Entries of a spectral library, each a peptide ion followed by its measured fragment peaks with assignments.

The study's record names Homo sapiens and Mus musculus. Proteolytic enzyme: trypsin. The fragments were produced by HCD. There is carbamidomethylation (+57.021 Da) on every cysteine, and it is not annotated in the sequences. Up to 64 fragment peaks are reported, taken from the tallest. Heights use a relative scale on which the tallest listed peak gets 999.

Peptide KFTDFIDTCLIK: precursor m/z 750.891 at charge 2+
(129.102, 999) y_1-H2O
(1225.612, 357) y_10
(120.081, 330) immonium F
(136.076, 324)
(147.112, 313) y_1
(110.071, 313)
(1372.683, 208) y_11
(175.118, 184)
(130.086, 181) y_1-NH3
(862.467, 159) y_7
(634.360, 152) y_5
(1241.588, 136) b_10
(159.092, 132)
(1074.521, 131)
(1124.565, 121) y_9
(201.123, 118)
(1009.533, 116) y_8
(171.113, 116)
(733.384, 96)
(276.171, 96) b_2
(742.380, 95) p-NH3++
(260.197, 93) y_2
(1128.506, 89) b_9
(741.895, 88)
(155.082, 87)
(1391.652, 84)
(839.409, 82)
(143.118, 78)
(732.373, 76)
(553.264, 75)
(129.066, 75)
(199.180, 73)
(1017.508, 70)
(651.347, 68)
(854.435, 68)
(129.114, 67)
(1205.592, 66)
(173.129, 65)
(859.432, 64)
(718.368, 64)
(215.140, 63)
(734.404, 62)
(157.097, 62)
(185.165, 62)
(1010.548, 62)
(228.134, 61)
(1037.500, 61)
(402.231, 61)
(183.150, 60)
(187.108, 58)
(876.452, 58)
(169.098, 58)
(943.487, 56)
(1007.474, 56)
(159.077, 56)
(115.087, 56)
(1354.681, 55) b_11
(130.066, 54)
(311.136, 54)
(141.102, 53)
(1207.586, 52)
(929.451, 52)
(133.043, 52) immonium C(cam)
(950.458, 51) b_8-H2O
How sure: 99%

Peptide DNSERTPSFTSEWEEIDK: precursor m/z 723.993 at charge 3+
(925.508, 999)
(120.081, 868) immonium F
(1035.463, 673) y_8
(819.381, 575) y_6
(129.102, 420) y_1-H2O
(1034.459, 336) b_9
(887.385, 314) b_8
(147.113, 283) y_1
(523.361, 270)
(633.307, 268) y_5
(970.947, 265) y_16++
(1136.520, 263) y_9
(948.440, 259) y_7
(703.301, 256) b_6
(159.092, 232) immonium W
(230.077, 215) b_2
(130.086, 214) y_1-NH3
(820.394, 201)
(869.381, 198) b_8-H2O
(136.075, 184)
(262.139, 184) y_2
(1038.597, 166)
(375.226, 166) y_3
(110.071, 163)
(1351.572, 157) b_12
(189.087, 140) internal TS
(949.428, 133)
(860.409, 120)
(602.253, 118) b_5
(706.321, 117)
(213.050, 116) b_2-NH3
(504.267, 115) y_4
(202.083, 109) a_2
(509.215, 109) b_9-NH3++
(185.055, 106)
(602.763, 102) b_11-H2O++
(186.092, 101)
(199.071, 98) internal SE-H2O
(930.405, 96) y_7-H2O
(169.098, 94)
(1135.491, 94) b_10
(700.318, 93)
(171.076, 93) internal TS-H2O
(216.097, 90)
(197.128, 86)
(551.227, 85)
(112.087, 82) immonium R-NH3
(217.081, 81) internal SE
(588.769, 80)
(712.324, 79)
(729.392, 79)
(221.989, 78)
(703.146, 78)
(219.114, 78)
(523.267, 71)
(110.374, 68)
How sure: 99%

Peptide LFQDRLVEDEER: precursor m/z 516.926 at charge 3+
(718.343, 999) y_11++
(644.810, 897) y_10++
(786.381, 748)
(120.081, 628) immonium F
(129.102, 421)
(684.403, 405)
(246.181, 394)
(175.119, 387) y_1
(233.165, 379) a_2
(187.144, 378)
(147.113, 376)
(785.376, 241)
(130.086, 224)
(178.050, 209)
(831.478, 187)
(636.298, 185) y_10-NH3++
(580.779, 179) y_9++
(304.161, 164) y_2
(500.246, 163)
(173.093, 153)
(185.164, 148) internal LV-CO
(127.050, 145)
(677.272, 142) y_5
(136.076, 135)
(433.203, 133) y_3
(885.444, 132)
(215.139, 128)
(667.841, 124)
(635.803, 116) y_10-H2O++
(611.298, 101)
(739.403, 97)
(173.055, 96)
(861.433, 95)
(201.087, 95)
(856.411, 93)
(110.071, 92)
(597.331, 90)
(207.112, 88)
(548.230, 87) y_4
(523.264, 83) y_8++
(261.158, 79) b_2
(145.060, 78)
(1003.470, 78)
(685.398, 71)
(790.387, 71)
(508.269, 71)
(199.180, 69)
(127.087, 69)
(587.350, 69)
(776.343, 65) y_6
(150.055, 64)
(175.089, 61)
(155.081, 60)
(877.448, 60)
(749.389, 58)
(507.769, 56)
(889.427, 55) y_7
(701.321, 55)
(158.093, 54) y_1-NH3
(507.268, 54)
(985.451, 53)
(350.091, 52)
(114.055, 51)
(213.159, 50) internal LV
How sure: 99%